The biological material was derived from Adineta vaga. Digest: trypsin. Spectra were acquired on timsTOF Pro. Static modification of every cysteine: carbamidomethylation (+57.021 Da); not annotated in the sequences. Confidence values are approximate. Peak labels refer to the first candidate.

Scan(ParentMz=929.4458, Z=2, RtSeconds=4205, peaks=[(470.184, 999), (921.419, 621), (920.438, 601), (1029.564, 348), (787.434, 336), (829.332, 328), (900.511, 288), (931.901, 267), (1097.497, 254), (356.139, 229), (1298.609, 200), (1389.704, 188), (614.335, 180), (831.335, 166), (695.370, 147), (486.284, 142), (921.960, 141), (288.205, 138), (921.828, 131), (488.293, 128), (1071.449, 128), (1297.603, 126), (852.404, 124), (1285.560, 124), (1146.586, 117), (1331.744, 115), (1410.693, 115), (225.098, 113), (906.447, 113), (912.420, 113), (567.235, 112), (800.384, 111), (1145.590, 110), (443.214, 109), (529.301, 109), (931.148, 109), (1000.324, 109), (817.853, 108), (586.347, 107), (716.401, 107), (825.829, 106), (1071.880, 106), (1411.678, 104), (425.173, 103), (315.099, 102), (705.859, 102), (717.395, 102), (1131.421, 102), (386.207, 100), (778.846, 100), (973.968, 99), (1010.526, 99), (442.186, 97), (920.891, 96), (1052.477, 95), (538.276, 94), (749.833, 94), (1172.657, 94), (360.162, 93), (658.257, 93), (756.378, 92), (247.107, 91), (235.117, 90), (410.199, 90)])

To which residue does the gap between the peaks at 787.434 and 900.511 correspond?
gap=113.077; residue=leucine or isoleucine (L/I); residue mass=113.084

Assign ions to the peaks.
y2 +IR = 288.21 | y6 = 716.40 | y7 +A = 787.43 | y8 +I = 900.51 | y9 +E = 1029.56 | b2 +HS = 225.10 | b3 +M = 356.14 | b4 +N = 470.18 | b5 +P = 567.24 | b7 +FD = 829.33 | b9 +EI = 1071.45 | y15-NH3^2 = 852.40 | a4 = 442.19 | precursor-H2O^2 = 920.44 | internal EEAI = 443.21

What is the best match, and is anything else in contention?
HSMNPFDEIAVEEAIR
Assignment confidence: 0.99
Competing matches: none found

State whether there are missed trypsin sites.
None were missed.

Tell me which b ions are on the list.
b2, b3, b4, b5, b7 and b9.

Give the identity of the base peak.
The ion observed at m/z 470.184 is b4. It represents the first 4 residues (HSMN), charge 1+.

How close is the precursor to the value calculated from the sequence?
Error +2.3 ppm vs. calculated m/z 929.4436.